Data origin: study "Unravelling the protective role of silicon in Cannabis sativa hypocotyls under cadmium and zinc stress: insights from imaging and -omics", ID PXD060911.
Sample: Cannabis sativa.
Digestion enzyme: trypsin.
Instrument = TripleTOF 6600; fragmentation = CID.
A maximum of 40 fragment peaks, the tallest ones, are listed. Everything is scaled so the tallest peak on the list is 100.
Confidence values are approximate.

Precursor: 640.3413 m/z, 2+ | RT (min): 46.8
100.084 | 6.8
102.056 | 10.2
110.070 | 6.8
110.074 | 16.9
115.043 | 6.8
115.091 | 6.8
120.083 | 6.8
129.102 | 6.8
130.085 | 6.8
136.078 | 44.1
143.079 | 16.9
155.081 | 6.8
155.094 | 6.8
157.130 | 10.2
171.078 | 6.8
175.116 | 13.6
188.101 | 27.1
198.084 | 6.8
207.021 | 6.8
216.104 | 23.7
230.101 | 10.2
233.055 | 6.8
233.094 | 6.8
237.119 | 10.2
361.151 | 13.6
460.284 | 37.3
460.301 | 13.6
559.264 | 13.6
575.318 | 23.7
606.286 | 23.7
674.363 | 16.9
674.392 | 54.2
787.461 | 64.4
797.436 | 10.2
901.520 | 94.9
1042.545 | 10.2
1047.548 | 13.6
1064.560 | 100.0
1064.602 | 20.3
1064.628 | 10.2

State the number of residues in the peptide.
Peptide length = 11 residues.

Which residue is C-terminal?
The residue is arginine (R).

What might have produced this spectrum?
NTYNLVDALTR
Assignment confidence: 99%

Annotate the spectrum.
1064.560 (y9+); 901.520 (y8+); 787.461 (y7+); 674.392 (y6+); 136.078 (immonium Y); 460.284 (y4+); 188.101 (a2+); 216.104 (b2+); 575.318 (y5+); 606.286 (b5+); 175.116 (y1+); 361.151 (b3-H2O+); 1047.548 (y9-NH3+); 198.084 (b2-H2O+)

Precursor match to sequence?
The computed m/z is 640.3357; the error is therefore +8.8 ppm.

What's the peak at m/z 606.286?
The ion at m/z 606.286 is b5+, corresponding to the first 5 residues (NTYNL), charge 1+.